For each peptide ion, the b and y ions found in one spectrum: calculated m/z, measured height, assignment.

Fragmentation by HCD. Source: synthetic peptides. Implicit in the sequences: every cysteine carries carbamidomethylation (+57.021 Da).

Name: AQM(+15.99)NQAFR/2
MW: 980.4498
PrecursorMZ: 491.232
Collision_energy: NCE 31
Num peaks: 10
175.119 20 y_1
200.103 57 b_2
322.187 18 y_2
347.138 7 b_3
391.684 10 y_6++
393.224 29 y_3
455.714 11 y_7++
521.283 18 y_4
635.326 58 y_5
782.361 100 y_6

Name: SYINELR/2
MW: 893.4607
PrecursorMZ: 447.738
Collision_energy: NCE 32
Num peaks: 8
175.119 12 y_1
251.103 21 b_2
288.203 24 y_2
364.187 1 b_3
417.246 7 y_3
531.289 73 y_4
644.373 100 y_5
807.436 5 y_6

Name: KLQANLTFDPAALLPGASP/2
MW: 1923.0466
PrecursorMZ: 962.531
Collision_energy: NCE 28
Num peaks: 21
116.071 2 y_1
203.103 8 y_2
331.161 3 y_4
428.214 100 y_5
441.282 1 b_4
516.280 2 b_9++
541.298 12 y_6
564.806 7 b_10++
600.325 12 b_11++
635.843 28 b_12++
668.409 4 b_6
692.385 15 b_13++
748.927 5 b_14++
769.457 3 b_7
893.509 2 y_10
916.525 5 b_8
1031.552 19 b_9
1199.642 3 b_11
1270.679 9 b_12
1383.763 10 b_13
1496.847 22 b_14

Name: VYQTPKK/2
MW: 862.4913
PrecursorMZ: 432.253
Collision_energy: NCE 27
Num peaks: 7
147.113 47 y_1
263.139 20 b_2
372.261 22 y_3
382.719 21 y_6++
473.308 15 y_4
601.367 99 y_5
764.430 100 y_6

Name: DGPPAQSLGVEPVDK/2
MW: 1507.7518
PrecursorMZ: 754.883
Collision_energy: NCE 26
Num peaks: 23
147.113 2 y_1
262.140 7 y_2
270.108 10 b_3
367.161 3 b_4
438.198 10 b_5
458.261 33 y_4
566.257 8 b_6
587.304 11 y_5
620.333 2 y_12++
653.289 2 b_7
668.859 100 y_13++
686.372 2 y_6
697.370 4 y_14++
743.393 17 y_7
766.373 3 b_8
823.394 1 b_9
856.477 7 y_8
922.463 3 b_10
943.509 15 y_9
1051.505 4 b_11
1071.568 7 y_10
1142.605 4 y_11
1239.658 14 y_12

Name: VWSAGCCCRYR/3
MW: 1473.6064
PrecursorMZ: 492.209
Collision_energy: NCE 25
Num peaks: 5
286.155 8 b_2
516.202 4 y_7++
551.721 7 y_8++
595.237 100 y_9++
688.276 24 y_10++